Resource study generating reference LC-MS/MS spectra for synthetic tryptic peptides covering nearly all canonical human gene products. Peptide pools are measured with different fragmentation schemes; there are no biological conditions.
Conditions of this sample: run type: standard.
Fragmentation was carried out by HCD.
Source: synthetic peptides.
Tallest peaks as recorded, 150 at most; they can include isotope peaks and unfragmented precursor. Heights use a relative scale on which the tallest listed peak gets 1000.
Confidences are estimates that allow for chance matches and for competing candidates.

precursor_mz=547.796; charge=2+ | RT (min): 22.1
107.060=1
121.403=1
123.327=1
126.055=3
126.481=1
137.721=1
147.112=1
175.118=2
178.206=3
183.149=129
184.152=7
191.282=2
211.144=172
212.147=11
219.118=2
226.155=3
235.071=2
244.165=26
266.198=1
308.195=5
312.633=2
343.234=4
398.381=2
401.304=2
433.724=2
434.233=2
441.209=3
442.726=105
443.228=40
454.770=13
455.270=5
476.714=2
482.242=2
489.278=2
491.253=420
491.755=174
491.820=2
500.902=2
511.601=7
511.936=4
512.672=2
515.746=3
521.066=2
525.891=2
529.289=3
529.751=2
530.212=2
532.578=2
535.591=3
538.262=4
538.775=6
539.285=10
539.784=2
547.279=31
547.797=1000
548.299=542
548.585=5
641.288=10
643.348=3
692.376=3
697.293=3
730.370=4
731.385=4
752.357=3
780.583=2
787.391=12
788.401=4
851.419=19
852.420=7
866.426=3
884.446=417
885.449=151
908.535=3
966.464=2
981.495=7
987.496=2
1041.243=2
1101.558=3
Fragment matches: 147.112 y1 | 244.165 y2 | 343.234 y3 | 730.370 y7 | 787.391 y8 | 884.446 y9 | 442.726 y9^2 | 981.495 y10 | 491.253 y10^2 | 211.144 b2 | 308.195 b3 | 752.357 b8 | 851.419 b9 | 226.155 y2-H2O | 433.724 y9-H2O^2 | 183.149 a2 | 539.285 p-NH3^2 | 547.797 p^2 | 184.152 a2+i | 212.147 b2+i | 443.228 y9^2+i | 491.755 y10^2+i | 539.784 p-NH3^2+i | 548.299 p^2+i | 788.401 y8+i | 852.420 b9+i | 885.449 y9+i
Interpretation: LPPGSNGEVPK (confidence 0.90)
PTMs: none | Molecular formula: C48H79N13O16 | Monoisotopic mass: 1093.5768 Da | Intensity explained: 95% | Bond coverage: 7 of 10 | Precursor neutral mass: 1093.577 Da